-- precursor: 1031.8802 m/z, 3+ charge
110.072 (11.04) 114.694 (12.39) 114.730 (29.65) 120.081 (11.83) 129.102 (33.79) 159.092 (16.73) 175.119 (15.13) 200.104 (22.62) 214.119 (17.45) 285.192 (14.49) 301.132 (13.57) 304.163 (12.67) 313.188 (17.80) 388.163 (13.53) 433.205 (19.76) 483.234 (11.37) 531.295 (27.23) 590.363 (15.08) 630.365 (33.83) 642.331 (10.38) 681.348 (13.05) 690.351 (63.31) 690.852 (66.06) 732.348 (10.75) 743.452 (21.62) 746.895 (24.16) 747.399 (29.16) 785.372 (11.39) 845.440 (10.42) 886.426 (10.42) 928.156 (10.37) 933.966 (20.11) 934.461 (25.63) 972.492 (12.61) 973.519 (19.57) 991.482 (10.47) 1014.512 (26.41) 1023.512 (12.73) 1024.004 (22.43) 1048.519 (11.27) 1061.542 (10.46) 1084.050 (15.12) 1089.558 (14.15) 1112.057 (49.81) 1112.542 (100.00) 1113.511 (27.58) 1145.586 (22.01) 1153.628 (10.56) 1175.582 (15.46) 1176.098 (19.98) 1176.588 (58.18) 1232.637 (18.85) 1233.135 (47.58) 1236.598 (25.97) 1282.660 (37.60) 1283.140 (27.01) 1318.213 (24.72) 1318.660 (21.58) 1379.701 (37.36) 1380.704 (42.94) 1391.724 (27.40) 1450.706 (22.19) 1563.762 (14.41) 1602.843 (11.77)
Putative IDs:
  GAAIFAVLKGALDAGMDIPHGDKIIADEER | confident, 99%
Modified residues: none | Chemical formula: C136H221N37O43S | Precursor error: +7.2 ppm | Backbone bonds with an ion: 17 of 29 | Protein match: Large ribosomal subunit protein uL18 (rpl18, Q6LXD4) | Taxon: Methanococcus maripaludis | Precursor neutral mass: 3092.619 Da | Residues the ladder does not order: G1-A3, F5-A6, G10-L12, A14-D17, G21-K23, I25-D27
Explained peaks: imm H at 110.072 | imm F at 120.081 | y1 at 175.119 | b3 at 200.104 | a4 at 285.192 | y5-18^2 at 301.132 | y2 at 304.163 | b4 at 313.188 | y3 at 433.205 | b6 at 531.295 | b7 at 630.365 | y12-18^2 at 681.348 | y12^2 at 690.351 | y12^2 M+1 at 690.852 | y6 at 732.348 | b8 at 743.452 | y13^2 at 746.895 | y13^2 M+1 at 747.399 | y7 at 845.440 | y17^2 at 933.966 | y17^2 M+1 at 934.461 | y18^2 at 991.482 | y21^2 at 1112.057 | y10 at 1145.586 | y22^2 at 1176.098 | y23^2 at 1232.637 | y23^2 M+1 at 1233.135 | y11 at 1282.660 | y12 at 1379.701 | y12 M+1 at 1380.704

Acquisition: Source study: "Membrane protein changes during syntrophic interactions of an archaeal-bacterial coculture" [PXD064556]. The study's record names Nitratidesulfovibrio vulgaris str. Hildenborough and Methanococcus maripaludis S2. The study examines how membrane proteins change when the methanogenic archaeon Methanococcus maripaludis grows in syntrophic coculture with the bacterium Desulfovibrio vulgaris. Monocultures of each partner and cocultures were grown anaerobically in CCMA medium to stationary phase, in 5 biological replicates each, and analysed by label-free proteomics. Sample details: treatment: monoculture; material: whole cells; medium: CCMA medium, anaerobic, 37 °C; time: stationary phase. The peptides come from proteins digested with trypsin. The peptide ions were fragmented by HCD; the mass spectrometer was Orbitrap Exploris 480.